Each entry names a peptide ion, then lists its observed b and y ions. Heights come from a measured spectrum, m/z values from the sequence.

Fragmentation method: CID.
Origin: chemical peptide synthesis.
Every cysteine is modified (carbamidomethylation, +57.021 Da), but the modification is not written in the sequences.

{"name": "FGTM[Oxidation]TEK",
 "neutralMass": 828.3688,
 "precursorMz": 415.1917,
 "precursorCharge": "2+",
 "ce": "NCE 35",
 "ms2": [[147.113,23,"y1"],[205.097,20,"b2"],[276.155,34,"y2"],[306.145,11,"b3"],[313.147,11,"y5++"],[377.203,62,"y3"],[453.180,6,"b4"],[524.238,32,"y4"],[554.228,100,"b5"],[625.286,66,"y5"],[682.308,64,"y6"],[683.271,31,"b6"]]}

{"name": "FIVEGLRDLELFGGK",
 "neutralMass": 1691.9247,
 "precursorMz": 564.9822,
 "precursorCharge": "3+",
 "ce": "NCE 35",
 "ms2": [[204.134,1,"y2"],[261.156,8,"y3"],[261.158,8,"y5++"],[261.160,8,"b2"],[360.228,1,"b3"],[408.224,1,"y4"],[408.242,1,"b7++"],[439.735,1,"y8++"],[465.756,1,"b8++"],[489.271,1,"b4"],[517.785,1,"y9++"],[521.308,1,"y5"],[522.298,1,"b9++"],[546.292,1,"b5"],[574.327,1,"y10++"],[586.819,2,"b10++"],[602.838,7,"y11++"],[643.361,1,"b11++"],[650.351,2,"y6"],[659.376,1,"b6"],[667.359,14,"y12++"],[716.893,100,"y13++"],[716.895,100,"b12++"],[763.435,1,"y7"],[773.435,3,"y14++"],[773.917,3,"b14++"],[815.477,1,"b7"],[878.462,1,"y8"],[930.504,1,"b8"],[1043.588,1,"b9"],[1172.631,1,"b10"]]}

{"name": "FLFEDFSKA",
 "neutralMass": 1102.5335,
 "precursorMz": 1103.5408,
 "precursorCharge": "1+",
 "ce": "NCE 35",
 "ms2": [[408.228,19,"b3"],[452.250,63,"y4"],[537.271,13,"b4"],[567.277,51,"y5"],[652.298,89,"b5"],[696.320,22,"y6"],[799.366,92,"b6"],[843.388,89,"y7"],[886.398,100,"b7"],[956.472,3,"y8"],[1014.493,70,"b8"]]}

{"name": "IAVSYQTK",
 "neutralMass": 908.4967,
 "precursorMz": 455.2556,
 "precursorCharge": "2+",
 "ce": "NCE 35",
 "ms2": [[147.113,1,"y1"],[185.128,33,"b2"],[248.160,2,"y2"],[270.145,1,"y4++"],[284.197,10,"b3"],[363.195,13,"y6++"],[371.229,5,"b4"],[376.219,2,"y3"],[398.714,1,"y7++"],[534.292,1,"b5"],[539.282,10,"y4"],[626.314,43,"y5"],[662.351,2,"b6"],[725.383,100,"y6"],[763.398,1,"b7"],[796.420,11,"y7"]]}

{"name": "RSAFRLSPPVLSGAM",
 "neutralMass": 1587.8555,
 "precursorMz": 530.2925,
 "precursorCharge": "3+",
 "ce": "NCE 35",
 "ms2": [[150.058,1,"y1"],[158.092,1,"b3++"],[221.095,2,"y2"],[244.140,1,"b2"],[278.117,3,"y3"],[309.677,1,"b5++"],[315.178,1,"b3"],[365.149,6,"y4"],[366.219,1,"b6++"],[409.735,3,"b7++"],[462.246,1,"b4"],[478.233,5,"y5"],[556.322,9,"b10++"],[564.316,1,"y11++"],[577.301,1,"y6"],[612.864,17,"b11++"],[618.347,1,"b5"],[637.850,1,"y12++"],[656.380,14,"b12++"],[673.368,1,"y13++"],[674.354,1,"y7"],[684.891,20,"b13++"],[720.410,100,"b14++"],[731.431,1,"b6"],[771.407,1,"y8"],[818.463,1,"b7"],[858.439,1,"y9"],[915.516,1,"b8"],[971.523,1,"y10"]]}

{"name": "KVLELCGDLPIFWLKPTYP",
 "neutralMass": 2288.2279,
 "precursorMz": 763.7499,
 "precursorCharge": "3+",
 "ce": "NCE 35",
 "ms2": [[228.171,1,"b2"],[279.134,1,"y2"],[292.194,1,"b5++"],[303.168,1,"y5++"],[341.255,1,"b3"],[372.210,1,"b6++"],[380.182,1,"y3"],[452.750,1,"y7++"],[458.234,1,"b8++"],[470.297,1,"b4"],[477.234,4,"y4"],[526.284,2,"y8++"],[563.302,1,"b10++"],[582.826,4,"y9++"],[583.381,4,"b5"],[605.329,8,"y5"],[619.844,2,"b11++"],[631.353,5,"y10++"],[687.895,2,"y11++"],[693.378,6,"b12++"],[718.413,8,"y6"],[743.412,5,"b6"],[745.408,9,"y12++"],[786.418,7,"b13++"],[800.433,1,"b7"],[842.960,13,"b14++"],[853.934,2,"y14++"],[904.493,5,"y7"],[907.008,11,"b15++"],[910.476,1,"y15++"],[915.460,1,"b8"],[955.534,6,"b16++"],[974.997,1,"y16++"],[1006.058,14,"b17++"],[1028.544,4,"b9"],[1031.540,1,"y17++"],[1051.561,3,"y8"],[1087.590,100,"b18++"],[1125.597,2,"b10"],[1164.645,1,"y9"],[1238.681,2,"b11"],[1261.698,1,"y10"],[1374.782,1,"y11"],[1385.750,1,"b12"],[1546.830,1,"y13"],[1571.829,1,"b13"],[1684.913,1,"b14"]]}

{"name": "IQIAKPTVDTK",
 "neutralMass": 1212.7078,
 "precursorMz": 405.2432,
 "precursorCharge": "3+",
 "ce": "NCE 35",
 "ms2": [[124.584,1,"y2++"],[147.113,1,"y1"],[182.097,1,"y3++"],[231.632,1,"y4++"],[242.150,23,"b2"],[248.160,26,"y2"],[277.687,1,"b5++"],[282.155,1,"y5++"],[326.213,1,"b6++"],[330.682,2,"y6++"],[355.234,4,"b3"],[363.187,1,"y3"],[376.737,1,"b7++"],[426.271,1,"b4"],[430.248,9,"y8++"],[462.256,1,"y4"],[483.785,21,"b9++"],[486.790,100,"y9++"],[534.308,1,"b10++"],[550.819,11,"y10++"],[554.366,1,"b5"],[563.304,1,"y5"],[651.419,1,"b6"],[660.356,5,"y6"],[752.466,1,"b7"],[788.451,1,"y7"],[851.535,1,"b8"],[859.488,1,"y8"],[966.562,1,"b9"]]}